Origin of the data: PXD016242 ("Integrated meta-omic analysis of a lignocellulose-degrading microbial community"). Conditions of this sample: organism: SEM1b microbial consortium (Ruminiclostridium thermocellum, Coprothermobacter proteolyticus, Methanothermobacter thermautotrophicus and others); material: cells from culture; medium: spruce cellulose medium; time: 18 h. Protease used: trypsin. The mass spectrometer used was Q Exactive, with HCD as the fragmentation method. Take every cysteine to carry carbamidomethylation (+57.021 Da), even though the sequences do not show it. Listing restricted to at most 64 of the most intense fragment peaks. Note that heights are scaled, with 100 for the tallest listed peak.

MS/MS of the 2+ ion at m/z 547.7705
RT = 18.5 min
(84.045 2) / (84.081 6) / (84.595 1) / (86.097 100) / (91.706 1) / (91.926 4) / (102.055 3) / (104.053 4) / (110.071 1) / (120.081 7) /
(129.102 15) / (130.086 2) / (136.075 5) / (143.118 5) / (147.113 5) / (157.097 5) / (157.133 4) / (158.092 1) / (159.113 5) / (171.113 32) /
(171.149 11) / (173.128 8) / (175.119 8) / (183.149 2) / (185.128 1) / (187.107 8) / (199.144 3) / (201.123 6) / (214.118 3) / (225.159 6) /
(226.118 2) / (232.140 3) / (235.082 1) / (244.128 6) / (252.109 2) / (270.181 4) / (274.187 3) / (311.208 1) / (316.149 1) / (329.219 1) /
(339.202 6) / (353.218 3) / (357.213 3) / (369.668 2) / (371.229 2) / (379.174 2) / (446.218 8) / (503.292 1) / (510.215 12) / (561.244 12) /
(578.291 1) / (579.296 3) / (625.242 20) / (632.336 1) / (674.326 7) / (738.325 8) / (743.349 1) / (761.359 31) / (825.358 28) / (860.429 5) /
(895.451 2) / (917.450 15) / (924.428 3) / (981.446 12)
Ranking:
1. IGVSLDMM[+15.9949]GR [high, 90%]
2. IGVSLDM[+15.9949]MGR [very low, 10%]
The doubt is over which residue is modified.
Modified residues: oxidation on M8; Theoretical neutral mass: 1093.5260 Da; Mass error: +0.4 ppm; Share of listed intensity explained: 82%; Backbone bonds with an ion: 9 of 9; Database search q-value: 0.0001; From protein: A-type ATP synthase subunit B (atpB, O27035); Location: 84-93; Species: Methanothermobacter thermautotrophicus; Stretches of unproven order: none
Peak assignments (first sequence): {"imm. L/I": 86.097, "b2": 171.113, "y7-CH4SO": 761.359, "y7": 825.358, "y5": 625.242, "y9-CH4SO": 917.450, "int(GV-CO)": 129.102, "y5-CH4SO": 561.244, "y9": 981.446, "y4": 510.215, "y6": 738.325, "int(SL-CO)": 173.128, "int(VS)": 187.107, "y1": 175.119, "y4-CH4SO": 446.218, "y6-CH4SO": 674.326, "int(SL)": 201.123, "int(GVS)": 244.128, "b4-H2O": 339.202, "a2": 143.118, "y8-CH4SO": 860.429, "int(GV)": 157.097, "int(VS-CO)": 159.113, "b3": 270.181, "imm. M": 104.053, "y8": 924.428, "y2": 232.140, "b4": 357.213, "y6++": 369.668, "int(GVS-H2O)": 226.118, "y3": 379.174, "a4": 329.219, "int(SLD)": 316.149, "y1-NH3": 158.092}